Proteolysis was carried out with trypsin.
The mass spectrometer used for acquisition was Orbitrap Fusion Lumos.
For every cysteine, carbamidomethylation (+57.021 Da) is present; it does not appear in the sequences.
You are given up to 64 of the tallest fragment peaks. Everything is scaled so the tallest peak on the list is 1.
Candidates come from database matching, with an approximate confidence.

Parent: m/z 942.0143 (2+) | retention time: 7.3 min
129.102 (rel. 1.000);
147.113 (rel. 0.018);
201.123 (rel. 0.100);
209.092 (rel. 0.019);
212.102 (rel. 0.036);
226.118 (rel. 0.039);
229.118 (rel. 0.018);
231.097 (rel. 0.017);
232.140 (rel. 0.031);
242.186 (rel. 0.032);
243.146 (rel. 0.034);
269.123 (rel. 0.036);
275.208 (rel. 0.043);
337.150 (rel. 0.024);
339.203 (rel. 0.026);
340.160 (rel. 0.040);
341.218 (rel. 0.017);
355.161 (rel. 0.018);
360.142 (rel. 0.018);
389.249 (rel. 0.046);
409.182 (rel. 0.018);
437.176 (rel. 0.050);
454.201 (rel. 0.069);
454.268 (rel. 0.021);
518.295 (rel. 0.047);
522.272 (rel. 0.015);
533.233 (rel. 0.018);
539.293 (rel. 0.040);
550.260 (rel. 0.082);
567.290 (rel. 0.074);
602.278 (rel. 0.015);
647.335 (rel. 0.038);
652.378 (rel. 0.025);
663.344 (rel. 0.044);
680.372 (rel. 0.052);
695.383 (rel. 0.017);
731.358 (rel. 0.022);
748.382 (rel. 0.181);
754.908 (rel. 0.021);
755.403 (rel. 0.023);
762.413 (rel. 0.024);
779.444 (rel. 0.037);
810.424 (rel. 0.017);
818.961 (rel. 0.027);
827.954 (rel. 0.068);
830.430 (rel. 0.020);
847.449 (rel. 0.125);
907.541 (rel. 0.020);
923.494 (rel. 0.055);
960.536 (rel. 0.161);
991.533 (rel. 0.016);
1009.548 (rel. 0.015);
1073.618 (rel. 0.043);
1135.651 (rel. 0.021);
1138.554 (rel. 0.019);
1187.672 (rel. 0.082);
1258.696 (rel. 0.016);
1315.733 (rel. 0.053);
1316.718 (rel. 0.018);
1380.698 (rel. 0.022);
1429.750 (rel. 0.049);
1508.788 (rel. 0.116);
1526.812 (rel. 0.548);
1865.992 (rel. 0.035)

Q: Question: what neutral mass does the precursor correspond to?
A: The neutral mass is 1882.014 Da, from (m/z − 1.00728) × 2.

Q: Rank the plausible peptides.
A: DLKPNGANILVTEENKK
Conf.: 0.99

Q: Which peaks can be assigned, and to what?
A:
129.102  y1-H2O
147.113  y1
201.123  a2
212.102  int(PN)
229.118  b2
231.097  int(TE)
242.186  int(LK)
243.146  int(NK)
269.123  int(PNG)
275.208  y2
339.203  b3-H2O
340.160  int(PNGA)
341.218  int(NIL)
360.142  int(TEE)
389.249  y3
454.201  int(PNGAN)
454.268  b4
518.295  y4
567.290  int(PNGANI)
647.335  y5
731.358  y6-NH3
748.382  y6
754.908  y14-H2O++
755.403  y14-NH3++
818.961  y15-H2O++
827.954  y15++
830.430  y7-NH3
847.449  y7
923.494  b9
960.536  y8
1073.618  y9
1135.651  b11
1187.672  y10
1258.696  y11
1315.733  y12
1429.750  y13
1508.788  y14-H2O
1526.812  y14

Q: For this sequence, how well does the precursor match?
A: By calculation the m/z is 942.0153, which means an error of -1.0 ppm.